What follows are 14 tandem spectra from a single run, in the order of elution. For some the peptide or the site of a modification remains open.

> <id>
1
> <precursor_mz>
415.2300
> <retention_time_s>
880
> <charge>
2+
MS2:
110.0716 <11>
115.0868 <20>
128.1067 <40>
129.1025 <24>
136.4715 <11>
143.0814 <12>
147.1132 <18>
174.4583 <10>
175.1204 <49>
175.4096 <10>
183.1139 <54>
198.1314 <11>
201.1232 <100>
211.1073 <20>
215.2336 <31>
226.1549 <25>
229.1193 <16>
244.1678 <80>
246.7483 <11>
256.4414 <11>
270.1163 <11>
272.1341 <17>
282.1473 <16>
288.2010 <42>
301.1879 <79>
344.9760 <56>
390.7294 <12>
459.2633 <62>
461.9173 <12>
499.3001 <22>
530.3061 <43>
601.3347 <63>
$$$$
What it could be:
#1 EVAAGLNR: 99%
Monoisotopic mass: 828.4454 Da
Bonds covered: 4 of 7
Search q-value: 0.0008
Order not fixed by the main ion series: E1-V2, G5-N7
What each peak is: y1 = 175.1204, a2 = 201.1232, b2-H2O = 211.1073, b2 = 229.1193, y2-NH3 = 272.1341, b3-H2O = 282.1473, y4 = 459.2633, y5 = 530.3061, y6 = 601.3347

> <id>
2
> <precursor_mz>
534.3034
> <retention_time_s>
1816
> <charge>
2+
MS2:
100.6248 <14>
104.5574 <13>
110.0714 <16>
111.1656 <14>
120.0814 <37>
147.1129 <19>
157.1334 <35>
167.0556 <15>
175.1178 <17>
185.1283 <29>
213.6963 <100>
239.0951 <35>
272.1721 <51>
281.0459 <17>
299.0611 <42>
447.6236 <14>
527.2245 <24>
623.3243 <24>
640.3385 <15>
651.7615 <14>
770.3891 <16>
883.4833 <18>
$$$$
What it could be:
#1 IALFGNHAPK: 90%
Monoisotopic mass: 1066.5924 Da
Bonds covered: 4 of 9
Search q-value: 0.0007
Order not fixed by the main ion series: I1-A2, G5-P9
What each peak is: immonium H = 110.0714, immonium F = 120.0814, y1 = 147.1129, a2 = 157.1334, b2 = 185.1283, y6 = 623.3243, y7 = 770.3891, y8 = 883.4833

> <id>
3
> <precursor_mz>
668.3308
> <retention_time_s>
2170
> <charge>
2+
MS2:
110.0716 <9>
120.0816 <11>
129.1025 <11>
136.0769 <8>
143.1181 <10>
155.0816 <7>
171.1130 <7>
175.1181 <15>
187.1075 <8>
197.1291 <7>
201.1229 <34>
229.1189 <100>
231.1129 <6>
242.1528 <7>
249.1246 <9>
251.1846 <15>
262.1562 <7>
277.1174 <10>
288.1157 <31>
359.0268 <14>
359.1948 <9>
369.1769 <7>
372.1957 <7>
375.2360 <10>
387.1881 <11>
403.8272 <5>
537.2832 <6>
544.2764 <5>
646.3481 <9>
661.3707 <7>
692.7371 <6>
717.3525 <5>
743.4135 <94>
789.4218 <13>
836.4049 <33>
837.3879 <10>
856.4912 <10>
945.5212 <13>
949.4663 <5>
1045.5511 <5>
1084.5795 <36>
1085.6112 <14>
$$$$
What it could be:
#1 TADVIPSDFAGSR: 90%
Monoisotopic mass: 1334.6466 Da
Bonds covered: 5 of 12
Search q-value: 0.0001
Order not fixed by the main ion series: T1-D3, P6-D8, F9-S12
What each peak is: immonium F = 120.0816, b2-H2O = 155.0816, y1 = 175.1181, b3 = 288.1157, a4 = 359.1948, b4-H2O = 369.1769, y4-H2O = 372.1957, b4 = 387.1881, y5 = 537.2832, y8 = 836.4049, y9 = 949.4663

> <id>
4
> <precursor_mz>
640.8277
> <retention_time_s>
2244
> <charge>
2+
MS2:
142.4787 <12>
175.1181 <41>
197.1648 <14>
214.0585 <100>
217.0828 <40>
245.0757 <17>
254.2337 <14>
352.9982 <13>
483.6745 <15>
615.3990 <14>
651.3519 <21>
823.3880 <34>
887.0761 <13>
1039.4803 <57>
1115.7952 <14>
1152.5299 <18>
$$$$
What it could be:
#1 KLTDGDFTLDR: 90%
Monoisotopic mass: 1279.6408 Da
Bonds covered: 4 of 10
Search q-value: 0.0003
Order not fixed by the main ion series: K1-L2, T3-D4, G5-D6, F7-D10
What each peak is: y1 = 175.1181, y5 = 651.3519, y7 = 823.3880, y9 = 1039.4803

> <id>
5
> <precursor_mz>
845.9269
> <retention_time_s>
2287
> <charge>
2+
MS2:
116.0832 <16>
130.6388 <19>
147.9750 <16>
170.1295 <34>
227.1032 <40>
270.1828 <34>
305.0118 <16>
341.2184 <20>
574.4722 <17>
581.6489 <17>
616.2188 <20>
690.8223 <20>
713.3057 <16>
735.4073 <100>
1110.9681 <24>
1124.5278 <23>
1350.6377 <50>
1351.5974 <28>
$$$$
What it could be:
#1 VGLAPEMEEPPPATPR: 90%
Monoisotopic mass: 1689.8396 Da
Bonds covered: 4 of 15
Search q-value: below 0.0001
Order not fixed by the main ion series: V1-L3, P5-E6, M7-E9, P10-R16
What each peak is: PE internal = 227.1032, b3 = 270.1828, b4 = 341.2184, y7 = 735.4073, y10 = 1124.5278, y12 = 1350.6377

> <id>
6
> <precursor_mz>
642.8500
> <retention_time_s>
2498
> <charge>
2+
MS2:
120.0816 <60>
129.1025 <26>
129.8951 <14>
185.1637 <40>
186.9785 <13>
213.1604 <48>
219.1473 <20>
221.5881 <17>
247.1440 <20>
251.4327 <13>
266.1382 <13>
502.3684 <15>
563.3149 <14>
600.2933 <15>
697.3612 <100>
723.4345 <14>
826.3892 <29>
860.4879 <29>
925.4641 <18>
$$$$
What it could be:
#1 LVFVEPPDAAAR: 90%
Monoisotopic mass: 1283.6874 Da
Bonds covered: 4 of 11
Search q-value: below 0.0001
Order not fixed by the main ion series: L1-V2, P6-R12
What each peak is: immonium F = 120.0816, a2 = 185.1637, b2 = 213.1604, VF-CO internal = 219.1473, VF internal = 247.1440, y7 = 697.3612, y8 = 826.3892, y9 = 925.4641

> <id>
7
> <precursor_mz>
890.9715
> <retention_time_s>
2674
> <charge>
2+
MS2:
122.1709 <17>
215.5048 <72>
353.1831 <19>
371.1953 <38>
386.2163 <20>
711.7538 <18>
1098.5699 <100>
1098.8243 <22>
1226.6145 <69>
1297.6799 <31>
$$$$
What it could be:
#1 LEQLAGAPVSC(cam)IGVGPGR: 90%
Monoisotopic mass: 1779.9302 Da
Bonds covered: 5 of 17
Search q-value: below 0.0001
Order not fixed by the main ion series: L1-Q3, G6-A7, P8-V14, G15-R18
What each peak is: b3-H2O = 353.1831, b3 = 371.1953, y4 = 386.2163, y11 = 1098.5699, y13 = 1226.6145, y14 = 1297.6799

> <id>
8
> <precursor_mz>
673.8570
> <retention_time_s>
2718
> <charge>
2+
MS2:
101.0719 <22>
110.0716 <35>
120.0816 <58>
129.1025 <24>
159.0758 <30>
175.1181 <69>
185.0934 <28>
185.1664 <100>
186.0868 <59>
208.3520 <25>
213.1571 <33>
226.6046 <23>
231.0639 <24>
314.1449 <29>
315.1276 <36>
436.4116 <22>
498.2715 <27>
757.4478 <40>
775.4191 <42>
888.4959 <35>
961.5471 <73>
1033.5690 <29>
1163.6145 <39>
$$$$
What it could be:
#1 GQEAGFTLSAPLR: 90%
Monoisotopic mass: 1345.6990 Da
Bonds covered: 5 of 12
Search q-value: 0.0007
Order not fixed by the main ion series: G1-Q2, G5-F6, T7-L12
What each peak is: immonium Q = 101.0719, immonium F = 120.0816, y1 = 175.1181, b2 = 186.0868, b3 = 315.1276, y7 = 757.4478, y9 = 961.5471

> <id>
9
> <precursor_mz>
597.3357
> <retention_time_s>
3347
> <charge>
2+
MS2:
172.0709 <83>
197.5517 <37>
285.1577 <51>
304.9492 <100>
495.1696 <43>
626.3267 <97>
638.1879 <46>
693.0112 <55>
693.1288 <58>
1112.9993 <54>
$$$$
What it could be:
#1 GNLIGIPGAPER: 90%
Monoisotopic mass: 1192.6564 Da
Bonds covered: 3 of 11
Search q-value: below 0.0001
Order not fixed by the main ion series: G1-N2, I4-I6, P7-R12
What each peak is: b2 = 172.0709, b3 = 285.1577, y6 = 626.3267

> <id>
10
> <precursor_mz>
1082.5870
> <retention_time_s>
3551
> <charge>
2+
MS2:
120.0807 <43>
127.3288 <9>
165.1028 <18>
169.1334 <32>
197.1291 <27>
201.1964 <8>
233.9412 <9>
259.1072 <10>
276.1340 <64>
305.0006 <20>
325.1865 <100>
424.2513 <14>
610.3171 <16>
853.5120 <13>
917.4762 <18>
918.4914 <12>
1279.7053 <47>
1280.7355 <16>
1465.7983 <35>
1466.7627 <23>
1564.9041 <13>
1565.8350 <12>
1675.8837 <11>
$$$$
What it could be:
#1 FQPVQVGEPTVEHTIEILK: 60%
#2 none of these: 40%
What each peak is: immonium F = 120.0807, b2-NH3 = 259.1072, b2 = 276.1340, QPV internal = 325.1865, PVQVGE internal = 610.3171, y7 = 853.5120, y11 = 1279.7053, y13 = 1465.7983, y15-NH3 = 1675.8837

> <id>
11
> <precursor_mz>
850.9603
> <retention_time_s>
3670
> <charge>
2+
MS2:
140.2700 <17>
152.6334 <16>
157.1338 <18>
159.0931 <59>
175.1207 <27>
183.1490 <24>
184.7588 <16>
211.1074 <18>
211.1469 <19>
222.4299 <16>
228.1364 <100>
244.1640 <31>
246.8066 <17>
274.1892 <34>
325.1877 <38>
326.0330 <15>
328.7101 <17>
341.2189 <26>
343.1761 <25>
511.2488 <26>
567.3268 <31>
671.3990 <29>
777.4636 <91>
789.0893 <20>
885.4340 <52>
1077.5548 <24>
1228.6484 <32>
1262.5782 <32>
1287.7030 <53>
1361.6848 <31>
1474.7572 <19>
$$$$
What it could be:
#1 VGWAPINADPLPPTPR: 90%
Monoisotopic mass: 1699.9046 Da
Bonds covered: 6 of 15
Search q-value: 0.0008
Order not fixed by the main ion series: V1-W3, P5-I6, N7-D9, P10-L11, P12-P15
What each peak is: immonium W = 159.0931, y1 = 175.1207, PIN internal = 325.1877, b3 = 343.1761, PINAD internal = 511.2488, y5 = 567.3268, y7 = 777.4636, y10 = 1077.5548, y12 = 1287.7030

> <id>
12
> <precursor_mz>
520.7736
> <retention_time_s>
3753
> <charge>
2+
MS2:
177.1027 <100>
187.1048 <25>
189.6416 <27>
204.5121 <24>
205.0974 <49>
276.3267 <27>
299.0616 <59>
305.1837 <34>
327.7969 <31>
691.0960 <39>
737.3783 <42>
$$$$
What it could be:
#1 GFVFDVATGK: 90%
Monoisotopic mass: 1039.5338 Da
Bonds covered: 3 of 9
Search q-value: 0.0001
Order not fixed by the main ion series: G1-F2, F4-A7, T8-K10
What each peak is: a2 = 177.1027, y2-NH3 = 187.1048, b2 = 205.0974, y3 = 305.1837, y7 = 737.3783

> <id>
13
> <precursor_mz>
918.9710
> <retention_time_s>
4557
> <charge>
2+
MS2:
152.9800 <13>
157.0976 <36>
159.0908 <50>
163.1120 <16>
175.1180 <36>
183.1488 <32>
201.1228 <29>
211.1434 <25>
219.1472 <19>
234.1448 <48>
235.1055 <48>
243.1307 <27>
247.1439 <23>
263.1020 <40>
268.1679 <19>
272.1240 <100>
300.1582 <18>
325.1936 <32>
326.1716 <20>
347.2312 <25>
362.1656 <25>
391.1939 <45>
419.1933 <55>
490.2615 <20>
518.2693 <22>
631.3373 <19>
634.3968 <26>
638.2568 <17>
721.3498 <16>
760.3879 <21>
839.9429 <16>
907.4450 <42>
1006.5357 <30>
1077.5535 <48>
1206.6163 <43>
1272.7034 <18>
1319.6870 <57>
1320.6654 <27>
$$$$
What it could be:
#1 GVDFVIEAVFENQELK: 99%
Monoisotopic mass: 1835.9305 Da
Bonds covered: 11 of 15
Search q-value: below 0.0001
Order not fixed by the main ion series: G1-V2, Q13-K16
What each peak is: b2 = 157.0976, FV internal = 247.1439, DF internal = 263.1020, b3 = 272.1240, EAV internal = 300.1582, b4 = 419.1933, b5 = 518.2693, b6 = 631.3373, b7 = 760.3879, y7 = 907.4450, y8 = 1006.5357, b10 = 1077.5535, b11 = 1206.6163, y11 = 1319.6870, b12 = 1320.6654

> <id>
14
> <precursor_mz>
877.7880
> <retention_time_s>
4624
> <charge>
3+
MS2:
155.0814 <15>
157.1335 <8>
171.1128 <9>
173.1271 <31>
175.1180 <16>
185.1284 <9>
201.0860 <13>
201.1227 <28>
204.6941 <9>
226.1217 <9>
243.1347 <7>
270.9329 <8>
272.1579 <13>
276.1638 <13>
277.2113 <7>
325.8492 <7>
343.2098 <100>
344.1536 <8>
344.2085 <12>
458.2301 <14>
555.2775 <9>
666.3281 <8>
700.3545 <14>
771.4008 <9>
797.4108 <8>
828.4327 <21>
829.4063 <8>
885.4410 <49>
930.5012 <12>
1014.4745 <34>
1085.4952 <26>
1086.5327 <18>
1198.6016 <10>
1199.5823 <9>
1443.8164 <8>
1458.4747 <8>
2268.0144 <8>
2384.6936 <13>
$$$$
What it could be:
#1 SLAETAELLYGTALLAEGGALEDPAR: 90%
Monoisotopic mass: 2630.3439 Da
Bonds covered: 11 of 25
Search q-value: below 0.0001
Order not fixed by the main ion series: S1-L2, E4-L14, L15-A16, L21-E22, P24-A25
What each peak is: LA-CO internal = 157.1335, a2 = 173.1271, y1 = 175.1180, LA internal = 185.1284, AE internal = 201.0860, b2 = 201.1227, EL internal = 243.1347, b3 = 272.1579, y3 = 343.2098, y4 = 458.2301, b6-H2O = 555.2775, y6 = 700.3545, y7 = 771.4008, b8-H2O = 797.4108, y8 = 828.4327, y9 = 885.4410, y10 = 1014.4745, y12 = 1198.6016

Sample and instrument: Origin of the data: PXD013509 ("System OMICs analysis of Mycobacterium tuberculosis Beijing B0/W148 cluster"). Species of origin: Mycobacterium tuberculosis. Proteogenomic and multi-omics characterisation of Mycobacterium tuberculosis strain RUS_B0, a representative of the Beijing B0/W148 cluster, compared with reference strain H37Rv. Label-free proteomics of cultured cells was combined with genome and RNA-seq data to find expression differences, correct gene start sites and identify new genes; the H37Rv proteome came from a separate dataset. Experimental condition: material: cells; medium: Middlebrook 7H9 with OADC; extract: whole-cell lysate, in-gel trypsin digest. Peptides were produced with trypsin as the protease. Acquired on Q Exactive.